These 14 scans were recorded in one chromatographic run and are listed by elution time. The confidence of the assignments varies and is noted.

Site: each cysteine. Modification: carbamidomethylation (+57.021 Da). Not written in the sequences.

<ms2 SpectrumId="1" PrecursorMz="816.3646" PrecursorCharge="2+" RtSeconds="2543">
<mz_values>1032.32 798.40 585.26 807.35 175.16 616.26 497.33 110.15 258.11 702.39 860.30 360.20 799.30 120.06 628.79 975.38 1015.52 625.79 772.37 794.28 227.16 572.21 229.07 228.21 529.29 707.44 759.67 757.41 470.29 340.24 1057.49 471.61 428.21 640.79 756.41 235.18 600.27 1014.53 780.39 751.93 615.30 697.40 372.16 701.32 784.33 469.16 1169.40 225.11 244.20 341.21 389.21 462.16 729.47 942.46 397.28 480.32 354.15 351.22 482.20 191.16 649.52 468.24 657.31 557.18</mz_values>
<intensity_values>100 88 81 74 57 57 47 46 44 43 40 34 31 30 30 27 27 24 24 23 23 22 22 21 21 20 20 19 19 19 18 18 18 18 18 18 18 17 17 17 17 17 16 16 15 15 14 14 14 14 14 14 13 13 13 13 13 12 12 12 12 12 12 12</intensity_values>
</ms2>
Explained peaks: 175.16 y1, 360.20 y3, 497.33 y4, 697.40 y6, 860.30 y7, 975.38 y8, 1032.32 y9, 1169.40 y10, 585.26 y10++, 628.79 y11++, 702.39 y12++, 229.07 b2, 600.27 b5, 657.31 b6, 772.37 b7, 729.47 b13++, 572.21 a5, 807.35 precursor-H2O++, 110.15 imm H, 120.06 imm F
Ranking:
1. LN[+0.9840]FSHGDYAEHGQR (confidence 98%)
Mods: deamidation on N2
Elemental formula: C70H98N22O24
Calculated mass: 1630.7124 Da
Precursor error: +1.4 ppm
Bonds covered: 10 of 13
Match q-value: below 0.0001

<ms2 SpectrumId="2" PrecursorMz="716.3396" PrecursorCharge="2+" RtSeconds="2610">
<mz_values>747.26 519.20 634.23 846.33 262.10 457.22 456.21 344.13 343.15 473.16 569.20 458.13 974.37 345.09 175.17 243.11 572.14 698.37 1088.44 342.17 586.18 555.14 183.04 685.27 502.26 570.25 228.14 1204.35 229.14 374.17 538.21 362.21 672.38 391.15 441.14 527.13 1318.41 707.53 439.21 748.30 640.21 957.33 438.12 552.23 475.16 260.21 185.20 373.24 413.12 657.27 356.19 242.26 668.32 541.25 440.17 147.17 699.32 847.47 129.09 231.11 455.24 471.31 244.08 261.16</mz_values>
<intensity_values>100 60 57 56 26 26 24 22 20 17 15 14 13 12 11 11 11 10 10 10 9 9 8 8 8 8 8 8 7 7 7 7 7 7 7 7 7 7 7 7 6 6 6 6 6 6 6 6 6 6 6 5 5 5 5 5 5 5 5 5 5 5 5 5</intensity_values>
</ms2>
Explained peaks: 175.17 y1, 262.10 y2, 391.15 y3, 519.20 y5, 634.23 y6, 747.26 y7, 846.33 y8, 974.37 y9, 1088.44 y10, 1318.41 y12, 344.13 b3, 458.13 b4, 586.18 b5, 685.27 b6, 502.26 y5-NH3, 957.33 y9-NH3, 441.14 b4-NH3, 569.20 b5-NH3, 668.32 b6-NH3, 657.27 a6, 748.30 y7 isotope, 847.47 y8 isotope
Ranking:
1. IN[+0.9840]DNQVIDGAESR (confidence 95%)
Mods: deamidation on N2
Elemental formula: C57H94N18O25
Calculated mass: 1430.6638 Da
Precursor error: +0.6 ppm
Bonds covered: 10 of 12

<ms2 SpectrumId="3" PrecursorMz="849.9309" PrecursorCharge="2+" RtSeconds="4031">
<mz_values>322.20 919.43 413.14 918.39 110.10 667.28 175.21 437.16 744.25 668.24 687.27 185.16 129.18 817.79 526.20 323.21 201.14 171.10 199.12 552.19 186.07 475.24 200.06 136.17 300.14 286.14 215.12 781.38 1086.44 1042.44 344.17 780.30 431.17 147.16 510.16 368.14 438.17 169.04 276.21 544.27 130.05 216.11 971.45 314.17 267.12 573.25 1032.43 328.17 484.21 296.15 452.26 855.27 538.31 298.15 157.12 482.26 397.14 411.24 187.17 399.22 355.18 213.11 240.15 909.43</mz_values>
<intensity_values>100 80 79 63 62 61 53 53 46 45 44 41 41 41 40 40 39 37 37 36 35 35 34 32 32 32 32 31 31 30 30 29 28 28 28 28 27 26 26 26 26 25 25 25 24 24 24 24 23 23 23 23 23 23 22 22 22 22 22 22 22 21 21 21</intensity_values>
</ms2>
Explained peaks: 147.16 y1, 276.21 y2, 475.24 y4, 687.27 y6, 744.25 y7, 971.45 y9, 1042.44 y10, 344.17 b3, 431.17 b4, 544.27 b5, 573.25 y5-NH3, 855.27 y8-NH3, 213.11 b2-H2O, 413.14 b4-H2O, 526.20 b5-H2O
Ranking:
1. DDLSLIAVQGPN[+0.9840]AQEK (confidence 85%)
2. DDLSLIAVQGPNAQ[+0.9840]EK (confidence 10%)
Same sequence; the site is what is uncertain.
Mods: deamidation on N12
Elemental formula: C72H119N19O28
Calculated mass: 1697.8472 Da
Precursor error: +0.0 ppm
Bonds covered: 10 of 15
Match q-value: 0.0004

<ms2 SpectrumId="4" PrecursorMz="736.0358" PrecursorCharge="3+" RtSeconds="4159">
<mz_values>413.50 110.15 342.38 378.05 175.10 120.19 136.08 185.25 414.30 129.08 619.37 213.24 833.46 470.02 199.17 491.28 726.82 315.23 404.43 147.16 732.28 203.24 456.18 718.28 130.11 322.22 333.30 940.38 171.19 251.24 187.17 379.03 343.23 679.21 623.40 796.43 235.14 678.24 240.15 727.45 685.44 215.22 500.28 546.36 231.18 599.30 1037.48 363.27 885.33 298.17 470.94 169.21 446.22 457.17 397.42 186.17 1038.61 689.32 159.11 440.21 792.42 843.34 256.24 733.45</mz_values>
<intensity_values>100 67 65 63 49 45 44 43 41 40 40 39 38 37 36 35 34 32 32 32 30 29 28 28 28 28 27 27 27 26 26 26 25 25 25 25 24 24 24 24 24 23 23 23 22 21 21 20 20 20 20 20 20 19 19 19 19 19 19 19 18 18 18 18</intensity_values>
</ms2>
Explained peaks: 175.10 y1, 363.27 y3, 491.28 y4, 619.37 y5, 732.28 y6, 833.46 y7, 251.24 b2, 322.22 b3, 342.38 b6++, 940.38 b8, 1037.48 y9 or y18-H2O++, 110.15 imm H, 120.19 imm F, 136.08 imm Y, 733.45 y6 isotope
Ranking:
1. LHAPYTEQLDGFTLQQSTR picked at isotope +1 (confidence 99%)
Mods: none
Elemental formula: C97H149N27O32
Calculated mass: 2204.0862 Da
Bonds covered: 10 of 18
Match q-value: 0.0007

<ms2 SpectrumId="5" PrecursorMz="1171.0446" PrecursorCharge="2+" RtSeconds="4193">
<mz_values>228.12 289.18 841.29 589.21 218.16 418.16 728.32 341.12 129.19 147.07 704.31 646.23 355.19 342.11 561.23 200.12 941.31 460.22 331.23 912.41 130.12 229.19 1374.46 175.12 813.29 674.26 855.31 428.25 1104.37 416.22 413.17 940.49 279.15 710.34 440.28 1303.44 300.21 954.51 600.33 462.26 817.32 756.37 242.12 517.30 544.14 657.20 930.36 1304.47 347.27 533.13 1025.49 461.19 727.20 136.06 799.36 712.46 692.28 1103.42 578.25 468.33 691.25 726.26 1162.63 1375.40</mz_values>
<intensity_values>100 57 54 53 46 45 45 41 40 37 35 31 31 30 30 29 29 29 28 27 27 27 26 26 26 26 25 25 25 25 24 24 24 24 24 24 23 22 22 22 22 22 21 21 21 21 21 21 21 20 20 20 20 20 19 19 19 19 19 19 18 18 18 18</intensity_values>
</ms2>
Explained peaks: 175.12 y1, 347.27 y3, 462.26 y4, 726.26 y6, 941.31 y8, 1104.37 y9, 1303.44 y11, 1374.46 y12, 279.15 b2, 578.25 b5, 691.25 b6, 561.23 b5-NH3, 674.26 b6-NH3, 1304.47 y11 isotope, 1375.40 y12 isotope
Ranking:
1. YDANNIYLAAQYSQTYN[+0.9840]ATR (confidence 85%)
2. YDANNIYLAAQ[+0.9840]YSQTYNATR (confidence 10%)
Same sequence; the site is what is uncertain.
Mods: deamidation on N17
Elemental formula: C103H149N27O36
Calculated mass: 2340.0659 Da
Precursor error: +3.8 ppm
Bonds covered: 11 of 19
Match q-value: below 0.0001

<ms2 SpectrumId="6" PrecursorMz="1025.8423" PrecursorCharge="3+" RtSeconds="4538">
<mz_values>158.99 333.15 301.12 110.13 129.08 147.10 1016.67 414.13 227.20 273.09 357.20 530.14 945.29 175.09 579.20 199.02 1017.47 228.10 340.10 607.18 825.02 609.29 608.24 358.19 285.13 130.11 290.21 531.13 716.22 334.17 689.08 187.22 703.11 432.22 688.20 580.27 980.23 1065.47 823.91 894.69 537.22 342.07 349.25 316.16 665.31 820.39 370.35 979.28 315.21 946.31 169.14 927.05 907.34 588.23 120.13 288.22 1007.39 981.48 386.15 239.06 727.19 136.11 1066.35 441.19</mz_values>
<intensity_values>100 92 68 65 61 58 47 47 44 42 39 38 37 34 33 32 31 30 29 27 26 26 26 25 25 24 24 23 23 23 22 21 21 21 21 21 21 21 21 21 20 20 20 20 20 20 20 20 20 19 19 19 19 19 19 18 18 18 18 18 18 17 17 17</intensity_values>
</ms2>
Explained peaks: 147.10 y1, 333.15 y2, 588.23 y5, 1065.47 y18++, 301.12 b2, 432.22 b3, 579.20 b4, 290.21 b4++, 716.22 b5, 945.29 b7, 129.08 y1-H2O, 316.16 y2-NH3, 414.13 b3-H2O, 273.09 a2, 110.13 imm H, 120.13 imm F, 136.11 imm Y, 158.99 imm W, 946.31 b7 isotope
Ranking:
1. HYMFHTKPEDLTETERQEITAALWK picked at isotope +1 (confidence 99%)
Mods: none
Elemental formula: C138H208N36O42S
Calculated mass: 3073.4968 Da
Bonds covered: 8 of 24
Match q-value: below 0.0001

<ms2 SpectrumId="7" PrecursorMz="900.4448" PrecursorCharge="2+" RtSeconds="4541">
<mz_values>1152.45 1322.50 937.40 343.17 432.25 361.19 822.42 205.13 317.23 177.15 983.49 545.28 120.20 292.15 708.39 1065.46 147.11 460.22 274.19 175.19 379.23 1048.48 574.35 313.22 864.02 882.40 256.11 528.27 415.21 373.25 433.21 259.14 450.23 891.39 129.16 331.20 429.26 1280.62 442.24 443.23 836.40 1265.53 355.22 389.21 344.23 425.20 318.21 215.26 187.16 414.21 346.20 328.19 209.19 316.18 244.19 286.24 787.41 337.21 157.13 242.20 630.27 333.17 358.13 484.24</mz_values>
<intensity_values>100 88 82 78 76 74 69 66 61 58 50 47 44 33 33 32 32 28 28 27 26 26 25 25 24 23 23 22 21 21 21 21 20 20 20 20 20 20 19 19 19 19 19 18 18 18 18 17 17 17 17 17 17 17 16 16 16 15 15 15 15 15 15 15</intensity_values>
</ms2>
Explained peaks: 147.11 y1, 317.23 y3, 432.25 y4, 545.28 y5, 708.39 y6, 822.42 y7, 937.40 y8, 1065.46 y9, 1152.45 y10, 1265.53 y11, 1322.50 y12, 205.13 b2, 292.15 b3, 379.23 b4, 129.16 y1-H2O, 242.20 y2-H2O, 414.21 y4-H2O, 415.21 y4-NH3, 528.27 y5-NH3, 1048.48 y9-NH3, 187.16 b2-H2O, 274.19 b3-H2O, 361.19 b4-H2O, 460.22 b5-H2O, 630.27 b7-H2O, 177.15 a2, 450.23 a5, 891.39 precursor-H2O++, 120.20 imm F, 433.21 y4 isotope
Ranking:
1. GFSSVGLSQN[+0.9840]NYLDGLK (confidence 95%)
Mods: deamidation on N10
Elemental formula: C79H122N20O28
Calculated mass: 1798.8737 Da
Precursor error: +0.7 ppm
Bonds covered: 14 of 16

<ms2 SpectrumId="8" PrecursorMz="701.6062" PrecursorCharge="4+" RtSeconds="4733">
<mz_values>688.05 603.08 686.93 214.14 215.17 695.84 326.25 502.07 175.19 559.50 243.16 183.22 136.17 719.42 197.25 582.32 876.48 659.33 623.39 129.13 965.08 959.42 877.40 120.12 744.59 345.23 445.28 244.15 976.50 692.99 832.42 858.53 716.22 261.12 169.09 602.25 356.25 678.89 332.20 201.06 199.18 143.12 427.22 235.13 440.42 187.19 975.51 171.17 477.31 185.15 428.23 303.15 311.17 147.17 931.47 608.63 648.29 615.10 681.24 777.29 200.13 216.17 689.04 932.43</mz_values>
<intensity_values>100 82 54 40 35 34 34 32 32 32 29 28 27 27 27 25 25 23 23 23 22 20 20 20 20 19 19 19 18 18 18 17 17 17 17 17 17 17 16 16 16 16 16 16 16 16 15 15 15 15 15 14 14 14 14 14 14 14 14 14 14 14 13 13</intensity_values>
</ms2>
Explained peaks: 147.17 y1, 261.12 y2, 332.20 y3, 445.28 y4, 582.32 y5, 719.42 y6, 832.42 y7, 931.47 y8, 502.07 y9++, 559.50 y10++, 603.08 y11++, 688.05 y13++, 744.59 y14++, 214.14 b2, 311.17 b3, 129.13 y1-H2O, 243.16 y2-H2O, 120.12 imm F
Ranking:
1. VNPIDFENSEGNLGLSN[+0.9840]AVLHHLANK (confidence 85%)
2. other (confidence 15%)
Mods: deamidation on N17
Elemental formula: C122H191N35O41
Calculated mass: 2802.3937 Da
Precursor error: +0.7 ppm
Bonds covered: 15 of 25
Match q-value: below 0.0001

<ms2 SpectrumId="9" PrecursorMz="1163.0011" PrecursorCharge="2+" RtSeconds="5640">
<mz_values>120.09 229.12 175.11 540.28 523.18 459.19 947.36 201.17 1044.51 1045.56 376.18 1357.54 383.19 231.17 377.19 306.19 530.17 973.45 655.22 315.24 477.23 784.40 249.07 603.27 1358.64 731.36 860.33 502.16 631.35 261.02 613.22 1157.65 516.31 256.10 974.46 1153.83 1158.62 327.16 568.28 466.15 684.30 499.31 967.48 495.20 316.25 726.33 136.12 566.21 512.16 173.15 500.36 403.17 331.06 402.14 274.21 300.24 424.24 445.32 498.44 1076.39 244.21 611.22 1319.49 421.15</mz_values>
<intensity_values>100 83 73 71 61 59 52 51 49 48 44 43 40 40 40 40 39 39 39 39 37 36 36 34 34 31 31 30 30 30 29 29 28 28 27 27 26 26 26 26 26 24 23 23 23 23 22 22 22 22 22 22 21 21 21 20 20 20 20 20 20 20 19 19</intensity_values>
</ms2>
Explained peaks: 175.11 y1, 540.28 y3, 655.22 y4, 784.40 y5, 947.36 y6, 1076.39 y7, 1319.49 y10, 229.12 b2, 376.18 b3, 477.23 b4, 459.19 b4-H2O, 530.17 b5-H2O, 631.35 b6-H2O, 201.17 a2, 1153.83 precursor-H2O++, 120.09 imm F, 136.12 imm Y
Ranking:
1. DLFTATAGDNGVSEYEDW[+31.9898]FR (confidence 85%)
2. other (confidence 15%)
Mods: dioxidation on W18
Elemental formula: C102H141N25O38
Calculated mass: 2323.9869 Da
Precursor error: +0.3 ppm
Bonds covered: 10 of 19
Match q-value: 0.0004

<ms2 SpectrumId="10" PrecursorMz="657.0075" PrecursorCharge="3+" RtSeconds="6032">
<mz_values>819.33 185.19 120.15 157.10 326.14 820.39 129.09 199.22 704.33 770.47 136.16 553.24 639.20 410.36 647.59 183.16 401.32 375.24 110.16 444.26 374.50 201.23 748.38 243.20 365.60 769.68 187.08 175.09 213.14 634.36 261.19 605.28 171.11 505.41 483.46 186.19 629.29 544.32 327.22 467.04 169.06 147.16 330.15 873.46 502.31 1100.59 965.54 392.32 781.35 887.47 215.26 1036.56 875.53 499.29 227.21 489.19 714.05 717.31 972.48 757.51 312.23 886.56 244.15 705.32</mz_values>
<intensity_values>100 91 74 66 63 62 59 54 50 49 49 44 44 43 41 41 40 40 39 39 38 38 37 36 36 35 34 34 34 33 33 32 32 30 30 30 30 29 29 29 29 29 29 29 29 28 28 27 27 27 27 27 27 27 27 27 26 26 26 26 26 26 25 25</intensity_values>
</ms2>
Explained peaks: 147.16 y1, 261.19 y2, 392.32 y3, 505.41 y4, 634.36 y5, 781.35 y6, 965.54 y8, 483.46 y8++, 1036.56 y9, 748.38 b6, 819.33 b7, 410.36 b7++, 467.04 b8++, 502.31 b9++, 243.20 y2-H2O, 629.29 b5-H2O, 129.09 a1 or y1-H2O, 120.15 imm F, 820.39 b7 isotope
Ranking:
1. RQTFNTAIAAIM[+15.9949]ELMNK picked at isotope +1 (confidence 99%)
Mods: oxidation on M12
Elemental formula: C84H142N24O26S2
Calculated mass: 1966.9969 Da
Bonds covered: 10 of 16

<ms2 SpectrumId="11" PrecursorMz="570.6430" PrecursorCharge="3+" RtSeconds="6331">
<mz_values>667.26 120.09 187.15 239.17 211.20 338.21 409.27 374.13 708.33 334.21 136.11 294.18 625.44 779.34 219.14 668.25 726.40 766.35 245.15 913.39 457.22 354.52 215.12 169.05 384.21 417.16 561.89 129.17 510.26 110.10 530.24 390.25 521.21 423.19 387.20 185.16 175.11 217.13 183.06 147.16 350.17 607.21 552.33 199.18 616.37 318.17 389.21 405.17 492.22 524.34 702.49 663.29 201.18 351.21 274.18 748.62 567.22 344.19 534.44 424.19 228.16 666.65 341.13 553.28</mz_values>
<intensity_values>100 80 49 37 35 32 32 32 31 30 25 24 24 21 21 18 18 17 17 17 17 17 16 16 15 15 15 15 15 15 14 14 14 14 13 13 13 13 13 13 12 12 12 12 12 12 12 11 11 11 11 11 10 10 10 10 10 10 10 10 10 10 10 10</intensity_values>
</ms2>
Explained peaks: 147.16 y1, 294.18 y2, 423.19 y3, 667.26 y5, 334.21 y5++, 766.35 y6, 913.39 y7, 457.22 y7++, 239.17 b2, 338.21 b3, 409.27 b4, 510.26 b5, 625.44 b6, 726.40 b7, 405.17 y3-H2O, 390.25 b8-H2O++, 211.20 a2, 120.09 imm F, 668.25 y5 isotope
Ranking:
1. [+26.0157]-LVVATDTAFVPFEFK (confidence 90%)
Mods: an acetaldehyde adduct on the N-terminus
Calculated mass: 1708.9076 Da
Precursor error: -0.3 ppm
Bonds covered: 12 of 14
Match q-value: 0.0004

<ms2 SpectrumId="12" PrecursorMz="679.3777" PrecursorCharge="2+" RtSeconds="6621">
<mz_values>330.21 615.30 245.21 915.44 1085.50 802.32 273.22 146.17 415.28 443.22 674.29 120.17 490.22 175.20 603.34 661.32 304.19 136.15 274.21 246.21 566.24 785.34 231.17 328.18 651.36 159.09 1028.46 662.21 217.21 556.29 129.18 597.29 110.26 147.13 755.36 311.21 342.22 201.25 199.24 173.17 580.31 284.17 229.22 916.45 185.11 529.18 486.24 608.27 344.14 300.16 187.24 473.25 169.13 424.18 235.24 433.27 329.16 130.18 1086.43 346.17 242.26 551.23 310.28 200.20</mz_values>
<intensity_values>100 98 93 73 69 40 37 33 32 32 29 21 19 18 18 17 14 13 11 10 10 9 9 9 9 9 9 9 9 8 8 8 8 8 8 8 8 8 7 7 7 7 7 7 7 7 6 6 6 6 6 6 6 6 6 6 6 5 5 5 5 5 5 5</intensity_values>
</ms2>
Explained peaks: 175.20 y1, 304.19 y2, 433.27 y3, 490.22 y4, 603.34 y5, 674.29 y6, 802.32 y7, 915.44 y8, 1028.46 y9, 1085.50 y10, 273.22 b2, 330.21 b3, 443.22 b4, 556.29 b5, 755.36 b7, 473.25 y4-NH3, 785.34 y7-NH3, 245.21 a2, 415.28 a4, 120.17 imm F, 916.45 y8 isotope, 1086.43 y10 isotope
Ranking:
1. [+26.0157]-VFGILQALGEER (confidence 85%)
2. other (confidence 15%)
Mods: an acetaldehyde adduct on the N-terminus
Calculated mass: 1356.7402 Da
Precursor error: +0.5 ppm
Bonds covered: 10 of 11
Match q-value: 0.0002

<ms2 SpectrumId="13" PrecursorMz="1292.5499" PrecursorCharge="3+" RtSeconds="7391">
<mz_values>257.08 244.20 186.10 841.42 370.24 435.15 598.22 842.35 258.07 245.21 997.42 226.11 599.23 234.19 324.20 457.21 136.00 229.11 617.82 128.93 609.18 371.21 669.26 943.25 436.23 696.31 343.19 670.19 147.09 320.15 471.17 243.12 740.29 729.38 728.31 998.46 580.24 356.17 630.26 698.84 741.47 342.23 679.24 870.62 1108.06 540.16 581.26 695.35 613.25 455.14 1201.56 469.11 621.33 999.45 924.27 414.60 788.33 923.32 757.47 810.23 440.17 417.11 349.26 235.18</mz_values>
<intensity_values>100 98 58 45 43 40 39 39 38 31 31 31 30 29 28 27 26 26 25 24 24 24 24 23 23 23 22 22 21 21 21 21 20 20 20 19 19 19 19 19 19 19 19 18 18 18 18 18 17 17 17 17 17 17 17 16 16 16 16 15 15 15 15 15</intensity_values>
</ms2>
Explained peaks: 147.09 y1, 234.19 y2, 435.15 y4, 598.22 y5, 669.26 y6, 740.29 y7, 841.42 y8, 997.42 y10, 1201.56 y12, 243.12 b2, 609.18 b5, 696.31 b6, 923.32 b8, 417.11 y4-H2O, 580.24 y5-H2O, 455.14 b4-NH3, 679.24 b6-NH3, 136.00 imm Y, 998.46 y10 isotope
Ranking:
1. NQDNHSINSQN[+0.9840]GDGVGYTM[+15.9949]AYEFDGFGVTAAYSNSK (confidence 60%)
2. NQDNHSIN[+0.9840]SQNGDGVGYTM[+15.9949]AYEFDGFGVTAAYSNSK (confidence 10%)
3. NQDNHSINSQ[+0.9840]NGDGVGYTM[+15.9949]AYEFDGFGVTAAYSNSK (confidence 5%)
4. other (confidence 25%)
Same sequence; the site is what is uncertain.

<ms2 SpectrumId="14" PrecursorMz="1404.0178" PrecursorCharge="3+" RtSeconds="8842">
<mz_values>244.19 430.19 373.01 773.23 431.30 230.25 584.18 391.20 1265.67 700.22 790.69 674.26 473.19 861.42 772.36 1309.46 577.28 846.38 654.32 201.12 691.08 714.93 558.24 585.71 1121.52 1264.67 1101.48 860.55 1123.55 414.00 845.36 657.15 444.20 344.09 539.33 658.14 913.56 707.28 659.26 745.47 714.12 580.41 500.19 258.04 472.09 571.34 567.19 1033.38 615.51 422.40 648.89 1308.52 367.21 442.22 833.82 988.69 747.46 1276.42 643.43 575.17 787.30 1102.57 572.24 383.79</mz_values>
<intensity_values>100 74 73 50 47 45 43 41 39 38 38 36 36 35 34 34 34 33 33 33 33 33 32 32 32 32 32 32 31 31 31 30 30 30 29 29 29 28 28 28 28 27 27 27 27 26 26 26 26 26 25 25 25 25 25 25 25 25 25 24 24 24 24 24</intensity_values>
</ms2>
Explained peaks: 244.19 y2, 430.19 y3, 643.43 y5, 700.22 y6, 654.32 y11++, 747.46 y13++, 1276.42 y23++, 442.22 b4, 571.34 b5, 860.55 b8, 1101.48 b10, 1102.57 b10 isotope
Ranking:
1. GRVEEFAAQLGSSIVLPCDVAEDASIDAM[+15.9949]FAELGNVWPK picked at isotope +2 (confidence 90%)
Mods: oxidation on M29
Elemental formula: C185H287N47O61S2
Calculated mass: 4207.0242 Da
Bonds covered: 11 of 38
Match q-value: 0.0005

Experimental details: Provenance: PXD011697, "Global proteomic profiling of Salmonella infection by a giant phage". The biological source of the sample is Salmonella phage SPN3US. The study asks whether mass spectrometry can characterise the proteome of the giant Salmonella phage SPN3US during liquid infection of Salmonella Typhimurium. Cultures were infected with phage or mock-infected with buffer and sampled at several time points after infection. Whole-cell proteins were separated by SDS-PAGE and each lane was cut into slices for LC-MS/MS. Recorded for this sample: material: cells; medium: M9CA medium with glucose. Proteins were proteolysed with trypsin. Spectra from Orbitrap Fusion Lumos. Fragments were measured at unit resolution, so match them within 0.5 m/z.